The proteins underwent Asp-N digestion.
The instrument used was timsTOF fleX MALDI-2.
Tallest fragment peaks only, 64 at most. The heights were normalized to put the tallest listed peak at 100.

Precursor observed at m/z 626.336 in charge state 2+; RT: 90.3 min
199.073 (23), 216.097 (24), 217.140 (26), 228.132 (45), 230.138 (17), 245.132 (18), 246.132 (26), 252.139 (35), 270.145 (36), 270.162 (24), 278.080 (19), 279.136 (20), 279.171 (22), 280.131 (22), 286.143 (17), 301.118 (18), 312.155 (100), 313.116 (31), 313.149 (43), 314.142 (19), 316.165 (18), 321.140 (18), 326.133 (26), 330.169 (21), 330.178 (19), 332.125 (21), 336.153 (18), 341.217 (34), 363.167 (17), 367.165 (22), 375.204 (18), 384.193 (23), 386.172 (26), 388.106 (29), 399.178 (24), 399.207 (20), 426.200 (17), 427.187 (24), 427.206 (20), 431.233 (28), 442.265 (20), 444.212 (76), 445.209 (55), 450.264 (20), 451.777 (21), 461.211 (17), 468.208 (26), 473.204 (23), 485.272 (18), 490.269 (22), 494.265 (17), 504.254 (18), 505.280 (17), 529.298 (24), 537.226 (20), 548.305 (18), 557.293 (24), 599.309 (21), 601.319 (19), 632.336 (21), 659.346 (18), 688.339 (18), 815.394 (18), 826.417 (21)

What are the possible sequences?
DTINLFPATLF, 0.99

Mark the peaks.
279.171 [y2+] | 548.305 [y5+] | 330.169 [b3+] | 444.212 [b4+] | 557.293 [b5+] | 199.073 [b2-H2O+] | 312.155 [b3-H2O+] | 426.200 [b4-H2O+] | 427.187 [b4-NH3+] | 529.298 [a5+] | 270.145 [int. PAT] | 316.165 [int. FPA] | 341.217 [int. INL] | 375.204 [int. NLF] | 442.265 [int. TINL]

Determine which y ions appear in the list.
y2 and y5.